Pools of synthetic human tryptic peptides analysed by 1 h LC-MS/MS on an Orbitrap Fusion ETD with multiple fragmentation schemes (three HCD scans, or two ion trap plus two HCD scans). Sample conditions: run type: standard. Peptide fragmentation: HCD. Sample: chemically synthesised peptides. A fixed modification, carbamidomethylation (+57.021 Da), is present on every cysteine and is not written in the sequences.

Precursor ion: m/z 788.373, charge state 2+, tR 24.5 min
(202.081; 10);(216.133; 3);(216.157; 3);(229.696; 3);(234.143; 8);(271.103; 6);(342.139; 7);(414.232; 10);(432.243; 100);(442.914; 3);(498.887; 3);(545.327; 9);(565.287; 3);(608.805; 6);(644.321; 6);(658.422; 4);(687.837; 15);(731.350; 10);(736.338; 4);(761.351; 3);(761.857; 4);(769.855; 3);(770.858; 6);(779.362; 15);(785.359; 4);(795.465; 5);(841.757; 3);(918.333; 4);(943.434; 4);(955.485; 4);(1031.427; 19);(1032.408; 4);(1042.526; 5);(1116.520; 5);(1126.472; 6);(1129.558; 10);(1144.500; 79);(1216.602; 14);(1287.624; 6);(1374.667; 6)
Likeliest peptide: NSSASSSCHLIPTSK
Match confidence: almost certain
Mods: only the fixed ones
Calculated monoisotopic mass: 1574.7359 Da
Bond coverage: 12 of 14
Neutral mass: 1574.731 Da
Order taken from the database: P12-T13, S14-K15
Fragment assignments: 432.243 y4, 1144.500 b11, 1031.427 b10, 687.837 y13++, 779.362 precursor-H2O++, 1216.602 y11, 1129.558 y10, 731.350 y14++, 202.081 b2, 414.232 y4-H2O, 545.327 y5, 234.143 y2, 342.139 b4-H2O, 1374.667 y13, 644.321 y12++, 271.103 b3-H2O, 1287.624 y12, 608.805 y11++, 795.465 y7, 1042.526 y9, 918.333 b9, 955.485 y8, 658.422 y6, 216.133 y2-H2O, 565.287 y10++